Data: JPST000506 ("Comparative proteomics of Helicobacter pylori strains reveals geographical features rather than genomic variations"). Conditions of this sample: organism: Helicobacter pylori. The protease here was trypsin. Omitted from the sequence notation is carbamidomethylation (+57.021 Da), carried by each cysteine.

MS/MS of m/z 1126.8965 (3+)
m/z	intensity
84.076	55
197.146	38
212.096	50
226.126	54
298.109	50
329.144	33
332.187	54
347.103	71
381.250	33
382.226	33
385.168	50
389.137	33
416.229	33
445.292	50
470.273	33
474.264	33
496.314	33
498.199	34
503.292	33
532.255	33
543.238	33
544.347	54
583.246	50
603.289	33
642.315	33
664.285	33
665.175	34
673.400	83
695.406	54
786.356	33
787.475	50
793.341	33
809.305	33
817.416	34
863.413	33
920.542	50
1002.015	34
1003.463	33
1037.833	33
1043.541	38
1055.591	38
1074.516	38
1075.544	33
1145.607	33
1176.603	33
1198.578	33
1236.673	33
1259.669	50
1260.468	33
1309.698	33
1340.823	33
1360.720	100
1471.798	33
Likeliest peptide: GELCGEFPLAVWQTGSGTQTNMNLNEVIANK, probability 0.90
Modified residues: only the fixed ones; Molecular formula: C145H228N40O49S2; Mass error: +19.4 ppm; Backbone bonds with an ion: 11 of 30; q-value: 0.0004; Source protein: Fumarate hydratase class II (fumC, A0A1A9HC27); Species: Helicobacter pylori; Neutral mass: 3377.668 Da; Stretches of unproven order: G1-F7, P8-L9, V11-Q19, M22-L24, A29-K31
Assignments: 332.187 is y3, 347.103 is internal CGE, 445.292 is y4, 544.347 is y5, 673.400 is y6, 695.406 is internal PLAVWQ, 787.475 is y7, 793.341 is b7, 1002.015 is y19-NH3++, 1003.463 is b9, 1074.516 is b10, 1145.607 is y10, 1236.673 is y23-NH3++, 1259.669 is y11, 1360.720 is y12, 1471.798 is y13-NH3